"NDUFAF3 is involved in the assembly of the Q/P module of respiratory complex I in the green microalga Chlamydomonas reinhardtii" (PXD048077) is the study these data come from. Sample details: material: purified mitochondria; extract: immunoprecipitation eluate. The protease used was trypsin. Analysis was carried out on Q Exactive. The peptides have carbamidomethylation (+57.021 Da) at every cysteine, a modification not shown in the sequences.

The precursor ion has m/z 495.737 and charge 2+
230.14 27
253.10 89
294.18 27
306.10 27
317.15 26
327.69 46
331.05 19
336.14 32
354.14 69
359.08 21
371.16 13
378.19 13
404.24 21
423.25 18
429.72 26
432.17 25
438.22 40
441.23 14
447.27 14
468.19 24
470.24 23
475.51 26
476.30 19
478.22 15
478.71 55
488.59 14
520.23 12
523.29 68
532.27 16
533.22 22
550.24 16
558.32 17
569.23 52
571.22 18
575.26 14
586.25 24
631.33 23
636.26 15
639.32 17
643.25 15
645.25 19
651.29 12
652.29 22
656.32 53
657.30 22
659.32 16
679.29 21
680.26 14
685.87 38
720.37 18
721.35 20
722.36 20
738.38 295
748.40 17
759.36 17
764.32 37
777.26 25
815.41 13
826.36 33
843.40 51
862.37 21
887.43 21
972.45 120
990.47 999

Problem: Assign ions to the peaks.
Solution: 294.18 (y2 +FK), 523.29 (y4 +TQ), 738.38 (y6 +TN), 438.22 (y7++ +H), 253.10 (b2 +DH), 354.14 (b3 +T), 468.19 (b4 +N), 569.23 (b5 +T), 720.37 (y6-H2O), 721.35 (y6-NH3), 429.72 (y7-NH3++), 336.14 (b3-H2O), 679.29 (b6-H2O), 680.26 (b6-NH3), 826.36 (b7-H2O), 990.47 (parent), 317.15 (TNT internal)

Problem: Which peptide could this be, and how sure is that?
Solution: DHTNTQFK
Match probability: 0.99

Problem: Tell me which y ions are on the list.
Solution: y2, y4, y6 and y7.

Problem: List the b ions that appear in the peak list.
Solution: b2, b3, b4 and b5.